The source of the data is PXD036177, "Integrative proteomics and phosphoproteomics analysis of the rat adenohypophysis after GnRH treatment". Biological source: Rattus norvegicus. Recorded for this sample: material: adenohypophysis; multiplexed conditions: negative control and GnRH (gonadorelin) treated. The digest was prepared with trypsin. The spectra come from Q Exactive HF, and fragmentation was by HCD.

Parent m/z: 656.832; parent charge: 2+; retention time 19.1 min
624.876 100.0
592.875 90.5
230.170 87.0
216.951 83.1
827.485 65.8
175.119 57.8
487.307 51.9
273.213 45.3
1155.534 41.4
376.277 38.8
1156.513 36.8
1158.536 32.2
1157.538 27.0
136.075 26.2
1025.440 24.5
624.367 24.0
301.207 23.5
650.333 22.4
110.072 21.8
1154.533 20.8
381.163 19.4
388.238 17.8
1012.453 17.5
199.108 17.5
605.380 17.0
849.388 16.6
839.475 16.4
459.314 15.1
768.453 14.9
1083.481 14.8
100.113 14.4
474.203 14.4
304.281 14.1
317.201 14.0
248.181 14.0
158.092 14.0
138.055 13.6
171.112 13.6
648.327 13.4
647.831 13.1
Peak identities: y1 +R (175.119), y8 (849.388), y9 +Y (1012.453), b1 +[+229.1629]-A (301.207), b4 +YGE (650.333), y1-17 (158.092), a1 (273.213), prec-18(2+) (647.831), imm. Y (136.075), intact tag (230.170), prec-18(2+) isotope (648.327)
Possible identities:
- [+229.1629]-AYGEAC[+57.0215]SGIR (prob. 99%)
Matched intensity: 27% | Cleavages seen: 4 of 9